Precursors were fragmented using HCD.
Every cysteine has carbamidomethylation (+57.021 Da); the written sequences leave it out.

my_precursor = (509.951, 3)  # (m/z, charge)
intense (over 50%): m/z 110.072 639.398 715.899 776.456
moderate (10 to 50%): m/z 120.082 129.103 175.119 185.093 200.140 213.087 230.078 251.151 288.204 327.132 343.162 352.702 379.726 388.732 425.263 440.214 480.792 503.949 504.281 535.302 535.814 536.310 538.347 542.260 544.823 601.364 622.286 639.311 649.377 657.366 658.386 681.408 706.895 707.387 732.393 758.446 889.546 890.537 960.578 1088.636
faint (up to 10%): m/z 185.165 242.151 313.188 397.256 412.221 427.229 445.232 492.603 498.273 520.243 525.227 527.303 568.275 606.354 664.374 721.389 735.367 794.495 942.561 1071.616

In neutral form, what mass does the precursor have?
1526.831 Da = 3 × (m/z − 1.00728).

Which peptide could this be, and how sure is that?
PDNLQALHTLHLR
Posterior probability: 0.99

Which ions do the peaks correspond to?
- 175.119: y1 +R
- 288.204: y2 +L
- 425.263: y3 +H
- 538.347: y4 +L
- 639.398: y5 +T
- 776.456: y6 +H
- 388.732: y6 2+
- 889.546: y7 +L
- 960.578: y8 +A
- 480.792: y8 2+
- 1088.636: y9 +Q
- 544.823: y9 2+
- 601.364: y10 2+ +L
- 658.386: y11 2+ +N
- 715.899: y12 2+ +D
- 213.087: b2 +PD
- 327.132: b3 +N
- 440.214: b4 +L
- 568.275: b5 +Q
- 639.311: b6 +A
- 445.232: b8 2+ +LH
- 758.446: y6-H2O
- 379.726: y6-H2O 2+
- 942.561: y8-H2O
- 1071.616: y9-NH3
- 535.814: y9-H2O 2+
- 536.310: y9-NH3 2+
- 649.377: y11-H2O 2+
- 706.895: y12-H2O 2+
- 707.387: y12-NH3 2+
- 622.286: b6-NH3
- 735.367: b7-NH3
- 185.093: a2
- 412.221: a4
- 503.949: prec-H2O 3+
- 504.281: prec-NH3 3+
- 230.078: int. DN
- 242.151: int. LQ
- 251.151: int. LH
- 313.188: int. LQA
- 343.162: int. DNL
- 427.229: int. NLQA
- 110.072: imm. H
Looks chimeric with: VLKDEFLGQVHLK, charge 3, m/z 509.30; its peaks: y3 397.256, y6 681.408, b6 732.393, y7 794.495